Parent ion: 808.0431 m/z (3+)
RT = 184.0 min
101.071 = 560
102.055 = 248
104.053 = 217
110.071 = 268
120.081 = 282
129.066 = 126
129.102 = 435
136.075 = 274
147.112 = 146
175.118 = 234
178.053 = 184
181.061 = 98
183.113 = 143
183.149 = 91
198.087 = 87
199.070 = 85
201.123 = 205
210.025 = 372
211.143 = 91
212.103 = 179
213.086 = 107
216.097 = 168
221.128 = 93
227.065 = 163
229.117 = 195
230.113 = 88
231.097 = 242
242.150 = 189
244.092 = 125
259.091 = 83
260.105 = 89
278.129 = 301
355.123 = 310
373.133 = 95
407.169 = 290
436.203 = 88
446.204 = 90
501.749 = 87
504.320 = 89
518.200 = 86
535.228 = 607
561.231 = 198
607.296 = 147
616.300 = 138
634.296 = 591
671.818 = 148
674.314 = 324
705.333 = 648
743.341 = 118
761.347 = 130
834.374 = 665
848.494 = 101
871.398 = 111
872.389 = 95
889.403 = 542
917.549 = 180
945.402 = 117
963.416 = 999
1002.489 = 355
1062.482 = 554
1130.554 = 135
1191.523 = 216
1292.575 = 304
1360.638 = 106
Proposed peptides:
* KMDADLSQLQTEVEEAVQECR | 99%
PTMs: none; Calculated mass: 2421.1152 Da; Precursor error: -3.2 ppm; Observed mass: 2421.107 Da
Annotation:
101.071	Imm-Q
102.055	Imm-E
104.053	Imm-M
175.118	y(1)
183.113	int(LS-H2O)
198.087	int(SQ-H2O)
201.123	int(LS)
212.103	int(QT-H2O)
213.086	int(TE-H2O)
216.097	int(SQ)
229.117	int(DL)
230.113	int(QT)
231.097	int(TE)
242.150	int(QL)
259.091	int(EE)
278.129	y(2)
407.169	y(3)
436.203	b(8)-H2O^2+
446.204	b(4)
501.749	b(9)^2+
518.200	y(4)-NH3
535.228	y(4)
561.231	b(5)
607.296	b(11)-H2O^2+
616.300	b(11)^2+
634.296	y(5)
671.818	b(12)-H2O^2+
674.314	b(6)
705.333	y(6)
743.341	b(7)-H2O
761.347	b(7)
834.374	y(7)
871.398	b(8)-H2O
889.403	b(8)
945.402	y(8)-H2O
963.416	y(8)
1002.489	b(9)
1062.482	y(9)
1130.554	b(10)
1191.523	y(10)
1292.575	y(11)
1360.638	b(12)

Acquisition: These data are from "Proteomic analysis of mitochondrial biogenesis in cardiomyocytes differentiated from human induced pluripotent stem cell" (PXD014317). Organisms in this study: Homo sapiens and Mus musculus. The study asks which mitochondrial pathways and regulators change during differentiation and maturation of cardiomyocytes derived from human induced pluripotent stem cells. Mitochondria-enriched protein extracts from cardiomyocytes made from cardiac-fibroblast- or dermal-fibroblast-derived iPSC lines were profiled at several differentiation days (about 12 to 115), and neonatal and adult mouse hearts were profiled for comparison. The sample: material: heart; time: neonatal (postnatal day 1); extract: mitochondria-enriched protein extract. Enzyme used for proteolysis: trypsin. Spectrometer: Q Exactive.